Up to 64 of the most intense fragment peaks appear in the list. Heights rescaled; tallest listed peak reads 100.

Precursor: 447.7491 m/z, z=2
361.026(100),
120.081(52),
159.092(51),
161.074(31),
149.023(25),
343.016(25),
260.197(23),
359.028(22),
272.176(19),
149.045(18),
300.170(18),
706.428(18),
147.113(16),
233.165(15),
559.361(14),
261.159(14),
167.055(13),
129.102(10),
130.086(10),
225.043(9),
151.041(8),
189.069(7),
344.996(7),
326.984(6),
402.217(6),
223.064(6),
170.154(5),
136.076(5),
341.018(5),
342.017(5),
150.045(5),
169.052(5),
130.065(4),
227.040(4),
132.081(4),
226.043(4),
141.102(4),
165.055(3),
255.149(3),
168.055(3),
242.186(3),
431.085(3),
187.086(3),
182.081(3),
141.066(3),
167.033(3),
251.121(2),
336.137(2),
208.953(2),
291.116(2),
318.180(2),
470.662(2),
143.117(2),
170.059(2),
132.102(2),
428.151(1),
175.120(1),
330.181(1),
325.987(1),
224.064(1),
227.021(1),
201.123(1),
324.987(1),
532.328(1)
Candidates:
#1 GMFLWIK, probability 80%
#2 something unlisted, probability 20%
Observed mass: 893.484 Da
Peak assignments: 147.113 -> y1, 260.197 -> y2, 559.361 -> y4, 706.428 -> y5, 189.069 -> b2, 336.137 -> b3, 129.102 -> y1-H2O, 130.086 -> y1-NH3, 242.186 -> y2-H2O, 161.074 -> a2, 120.081 -> F immonium, 159.092 -> W immonium

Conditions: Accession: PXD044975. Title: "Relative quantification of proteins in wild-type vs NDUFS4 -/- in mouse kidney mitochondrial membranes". Derived from Mus musculus. The sample: material: kidney mitochondrial membranes; genotype: Ndufs4 knockout (-/-); health: Leigh syndrome model; time: age 4-5 weeks. Proteins were cut into peptides with trypsin. Recorded with HCD fragmentation (instrument: Q Exactive HF).